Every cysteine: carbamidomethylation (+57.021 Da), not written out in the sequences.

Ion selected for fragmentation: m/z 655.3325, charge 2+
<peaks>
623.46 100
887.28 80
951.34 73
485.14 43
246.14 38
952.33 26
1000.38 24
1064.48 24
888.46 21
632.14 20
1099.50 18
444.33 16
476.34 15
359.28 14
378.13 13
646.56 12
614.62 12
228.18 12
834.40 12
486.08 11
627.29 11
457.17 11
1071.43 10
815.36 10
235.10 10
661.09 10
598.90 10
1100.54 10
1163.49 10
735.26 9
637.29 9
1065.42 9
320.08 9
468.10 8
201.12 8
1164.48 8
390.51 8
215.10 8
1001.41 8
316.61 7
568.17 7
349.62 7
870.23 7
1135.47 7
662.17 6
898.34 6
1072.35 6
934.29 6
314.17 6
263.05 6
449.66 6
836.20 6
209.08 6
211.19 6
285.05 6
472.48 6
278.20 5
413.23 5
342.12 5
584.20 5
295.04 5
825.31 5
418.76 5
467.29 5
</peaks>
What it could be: {"RVNDM[Oxidation]FGDIVK": "secure, 99%"}
Elemental formula: C56H92N16O18S
Matched intensity: 41%
Bonds covered: 6 of 10
Protein: Pyruvate carboxylase (pyc, Q9KWU4)
Protein positions: 864-874
Matched peaks:
<peaks>
623.46 100 ?
887.28 80 ?
951.34 73 b8
485.14 43 b4
246.14 38 y2
952.33 26 b8 M+1
1000.38 24 ?
1064.48 24 b9
888.46 21 ?
632.14 20 b5
1099.50 18 ?
444.33 16 ?
476.34 15 b8^2
359.28 14 y3
378.13 13 ?
646.56 12 p-H2O^2
614.62 12 ?
228.18 12 a2 or y2-H2O
834.40 12 ?
486.08 11 b4 M+1
627.29 11 ?
457.17 11 a4
1071.43 10 ?
815.36 10 ?
235.10 10 ?
661.09 10 ?
598.90 10 ?
1100.54 10 ?
1163.49 10 b10
735.26 9 ?
637.29 9 ?
1065.42 9 b9 M+1
320.08 9 ?
468.10 8 b4-NH3
201.12 8 ?
1164.48 8 b10 M+1
390.51 8 ?
215.10 8 ?
1001.41 8 ?
316.61 7 b5^2
568.17 7 ?
349.62 7 ?
870.23 7 ?
1135.47 7 ?
662.17 6 ?
898.34 6 ?
1072.35 6 ?
934.29 6 b8-NH3
314.17 6 ?
263.05 6 ?
449.66 6 ?
836.20 6 b7
209.08 6 ?
211.19 6 ?
285.05 6 ?
472.48 6 ?
278.20 5 ?
413.23 5 y7^2
342.12 5 ?
584.20 5 ?
295.04 5 ?
825.31 5 y7
418.76 5 ?
467.29 5 b4-H2O
</peaks>

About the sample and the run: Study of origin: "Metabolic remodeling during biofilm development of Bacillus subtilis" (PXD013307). The sample analysed here came from Bacillus subtilis subsp. subtilis NCIB 3610 = ATCC 6051 = DSM 10. Digestion protease: trypsin. Peptides were fragmented with HCD. Low-resolution MS/MS; allow 0.5 m/z on fragment masses.